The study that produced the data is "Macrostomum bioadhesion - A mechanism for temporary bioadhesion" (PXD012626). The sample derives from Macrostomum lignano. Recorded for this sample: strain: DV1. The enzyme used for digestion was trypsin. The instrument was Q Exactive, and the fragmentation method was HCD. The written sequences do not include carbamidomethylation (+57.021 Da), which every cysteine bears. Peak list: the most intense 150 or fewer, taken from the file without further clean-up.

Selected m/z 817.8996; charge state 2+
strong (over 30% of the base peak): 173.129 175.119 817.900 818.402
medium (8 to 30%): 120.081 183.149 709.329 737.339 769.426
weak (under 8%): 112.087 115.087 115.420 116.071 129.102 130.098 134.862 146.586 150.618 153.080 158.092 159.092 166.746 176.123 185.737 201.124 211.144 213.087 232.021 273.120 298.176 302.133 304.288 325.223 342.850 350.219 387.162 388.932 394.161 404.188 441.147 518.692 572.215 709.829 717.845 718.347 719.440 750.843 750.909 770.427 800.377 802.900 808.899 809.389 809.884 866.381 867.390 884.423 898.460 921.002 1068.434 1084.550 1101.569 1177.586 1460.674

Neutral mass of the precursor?
A neutral mass of 1633.785 Da follows from (m/z − 1.00728) × 2.

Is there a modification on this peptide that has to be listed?
Nope.

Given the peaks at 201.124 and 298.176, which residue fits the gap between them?
For a gap of 97.052, the match is proline (P), with residue mass 97.053.

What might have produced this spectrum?
1) SLPLRSDEWFNDR - 99%

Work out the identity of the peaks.
- 175.119: y1
- 404.188: y3
- 737.339: y5
- 866.381: y6
- 1068.434: y8
- 717.845: y11++
- 201.124: b2
- 298.176: b3
- 769.426: b7
- 898.460: b8
- 1084.550: b9
- 1460.674: b12
- 158.092: y1-NH3
- 273.120: y2-NH3
- 387.162: y3-NH3
- 709.329: y11-NH3++
- 173.129: a2
- 808.899: p-H2O++
- 809.389: p-NH3++
- 817.900: p++
- 183.149: LP-CO internal
- 211.144: LP internal
- 112.087: immonium R-NH3
- 120.081: immonium F
- 159.092: immonium W
- 176.123: y1 isotope
- 709.829: y11-NH3++ isotope
- 718.347: y11++ isotope
- 770.427: b7 isotope
- 809.884: p-NH3++ isotope
- 818.402: p++ isotope
- 867.390: y6 isotope

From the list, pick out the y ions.
y1, y3, y5, y6, y8 and y11.

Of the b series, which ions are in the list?
b2, b3, b7, b8, b9 and b12.

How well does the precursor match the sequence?
By calculation the m/z is 817.8997, which means an error of -0.1 ppm.

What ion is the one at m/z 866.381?
The ion y6 gives the peak at m/z 866.381; it corresponds to the last 6 residues (EWFNDR), charge 1+.